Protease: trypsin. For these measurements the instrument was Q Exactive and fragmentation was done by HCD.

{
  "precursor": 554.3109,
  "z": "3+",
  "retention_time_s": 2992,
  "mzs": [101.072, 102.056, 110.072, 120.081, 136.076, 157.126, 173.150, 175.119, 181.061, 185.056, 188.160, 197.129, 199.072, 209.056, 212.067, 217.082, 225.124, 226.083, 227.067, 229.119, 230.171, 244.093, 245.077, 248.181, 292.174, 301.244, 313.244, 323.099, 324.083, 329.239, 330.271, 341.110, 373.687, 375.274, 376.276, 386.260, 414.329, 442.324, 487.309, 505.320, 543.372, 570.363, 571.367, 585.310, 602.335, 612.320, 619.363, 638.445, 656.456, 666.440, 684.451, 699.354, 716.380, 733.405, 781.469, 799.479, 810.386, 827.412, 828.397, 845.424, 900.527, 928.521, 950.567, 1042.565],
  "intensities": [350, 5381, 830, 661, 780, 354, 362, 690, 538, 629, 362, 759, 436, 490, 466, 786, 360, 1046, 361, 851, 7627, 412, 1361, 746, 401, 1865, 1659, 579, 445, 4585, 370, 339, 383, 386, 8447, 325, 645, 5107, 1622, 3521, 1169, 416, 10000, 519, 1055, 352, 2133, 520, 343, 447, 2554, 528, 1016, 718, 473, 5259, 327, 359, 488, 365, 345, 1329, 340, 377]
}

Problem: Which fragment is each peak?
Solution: 376.276 is y1, 505.320 is y2, 619.363 is y3, 733.405 is y4, 329.239 is b1, 442.324 is b2, 571.367 is b3, 684.451 is b4, 799.479 is b5, 928.521 is b6, 1042.565 is b7, 487.309 is y2-H2O, 602.335 is y3-NH3, 716.380 is y4-NH3, 845.424 is y5-NH3, 666.440 is b4-H2O, 781.469 is b5-H2O, 301.244 is a1, 414.329 is a2, 543.372 is a3, 656.456 is a4, 900.527 is a6, 217.082 is internal-DE-CO, 226.083 is internal-EN-H2O, 227.067 is internal-DE-H2O, 229.119 is internal-LD, 244.093 is internal-EN, 245.077 is internal-DE, 102.056 is E immonium, 230.171 is cleaved tag

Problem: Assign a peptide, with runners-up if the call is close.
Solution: (tmt)-VIELDENNEK(tmt)
Confidence: 99%
Lower-ranked matches: nothing close

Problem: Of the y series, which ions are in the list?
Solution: y1, y2, y3 and y4.

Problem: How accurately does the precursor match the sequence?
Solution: Since the calculated m/z is 554.3101, the error works out to +1.4 ppm.